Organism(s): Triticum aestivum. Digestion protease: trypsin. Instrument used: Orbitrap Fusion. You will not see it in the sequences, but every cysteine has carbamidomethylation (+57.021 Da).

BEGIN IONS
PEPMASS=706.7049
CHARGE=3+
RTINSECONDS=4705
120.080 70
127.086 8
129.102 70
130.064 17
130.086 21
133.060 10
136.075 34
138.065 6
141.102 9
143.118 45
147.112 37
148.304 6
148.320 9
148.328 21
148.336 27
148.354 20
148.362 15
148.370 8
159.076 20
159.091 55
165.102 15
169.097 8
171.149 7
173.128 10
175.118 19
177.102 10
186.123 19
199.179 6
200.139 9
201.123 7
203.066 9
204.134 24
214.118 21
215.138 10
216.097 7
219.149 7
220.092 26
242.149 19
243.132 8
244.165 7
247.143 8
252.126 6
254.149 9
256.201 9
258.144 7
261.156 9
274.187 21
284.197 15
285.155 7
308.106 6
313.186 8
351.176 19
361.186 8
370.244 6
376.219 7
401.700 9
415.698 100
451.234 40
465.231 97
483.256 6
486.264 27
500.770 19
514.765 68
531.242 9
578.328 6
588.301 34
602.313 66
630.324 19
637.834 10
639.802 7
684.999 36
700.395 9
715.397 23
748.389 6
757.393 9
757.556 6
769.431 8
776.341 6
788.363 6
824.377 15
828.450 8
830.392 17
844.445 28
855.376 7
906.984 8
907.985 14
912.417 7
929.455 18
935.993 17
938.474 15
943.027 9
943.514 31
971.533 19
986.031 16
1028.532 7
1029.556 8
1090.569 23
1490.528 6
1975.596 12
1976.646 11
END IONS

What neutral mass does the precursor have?
2117.093 Da, which is the difference m/z − 1.00728 multiplied by 3.

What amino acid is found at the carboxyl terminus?
Residue: lysine (K).

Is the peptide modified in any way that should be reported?
No reportable modification.

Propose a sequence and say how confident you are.
HAQGHLGEVVFVELPEAGTK
ID confidence: almost certain, 98%

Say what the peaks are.
415.698 = b8++; 465.231 = b9++; 129.102 = y1-H2O; 120.080 = immonium F; 514.765 = b10++; 602.313 = y6; 147.112 = y1; 588.301 = b11++; 943.514 = y9; 844.445 = y8; 715.397 = y7; 1090.569 = y10; 130.086 = y1-NH3; 351.176 = b7++; 929.455 = b9; 830.392 = b8; 637.834 = b12++; 531.242 = b5; 376.219 = y4; 1028.532 = b10; 912.417 = b9-NH3

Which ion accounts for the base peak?
The ion b8++ gives the peak at m/z 415.698; it corresponds to the first 8 residues (HAQGHLGE), charge 2+.

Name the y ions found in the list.
y1, y4, y6, y7, y8, y9 and y10.